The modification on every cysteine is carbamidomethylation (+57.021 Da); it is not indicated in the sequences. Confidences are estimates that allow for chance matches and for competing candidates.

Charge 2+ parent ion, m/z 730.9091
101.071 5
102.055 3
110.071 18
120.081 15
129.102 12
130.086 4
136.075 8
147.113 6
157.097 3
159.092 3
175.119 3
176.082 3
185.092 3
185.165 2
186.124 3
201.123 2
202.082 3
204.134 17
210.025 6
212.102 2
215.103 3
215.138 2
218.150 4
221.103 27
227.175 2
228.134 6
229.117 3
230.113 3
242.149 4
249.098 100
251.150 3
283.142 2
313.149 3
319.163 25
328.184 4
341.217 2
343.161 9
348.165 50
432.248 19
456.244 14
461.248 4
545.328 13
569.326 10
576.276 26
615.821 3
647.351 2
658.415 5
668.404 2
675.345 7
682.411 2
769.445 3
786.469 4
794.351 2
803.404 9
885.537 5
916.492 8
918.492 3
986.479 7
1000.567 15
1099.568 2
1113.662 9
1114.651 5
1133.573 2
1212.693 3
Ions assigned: {"y1": 147.113, "y2": 204.134, "y3": 319.163, "y4": 432.248, "y5": 545.328, "y6": 658.415, "y7": 786.469, "y8": 885.537, "y9": 1000.567, "y10": 1113.662, "b2": 249.098, "b3": 348.165, "b4": 461.248, "b5": 576.276, "b6": 675.345, "b7": 803.404, "b8": 916.492, "y1-H2O": 129.102, "y1-NH3": 130.086, "y2-H2O": 186.124, "y7-NH3": 769.445, "a2": 221.103, "a6": 647.351, "internal ID-CO": 201.123, "internal DV": 215.103, "internal IL": 227.175, "internal VQ": 228.134, "internal ID": 229.117, "internal QI": 242.149, "internal VID": 328.184, "internal VQI": 341.217, "internal DVQ": 343.161, "internal IDVQ": 456.244, "Imm-Q": 101.071, "Imm-H": 110.071}
Candidates:
- [-17.0265]-QHVIDVQILLDGK | very strong
Modified residues: cyclisation to pyroglutamate on the N-terminus
Molecular formula: C66H109N17O20
Theoretical neutral mass: 1459.8035 Da
Precursor mass error: +0.1 ppm
Matched intensity: 80%
Bonds covered: 11 of 12
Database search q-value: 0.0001
Protein: Dystonin (Dst, A0A8I5ZQD4)
Organism: Rattus norvegicus
Precursor neutral mass: 1459.804 Da

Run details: Sample species: Rattus norvegicus. Digestion enzyme: trypsin. The instrument was Q Exactive. Fragment peaks have been charge-reduced to 1+ wherever their charge could be determined.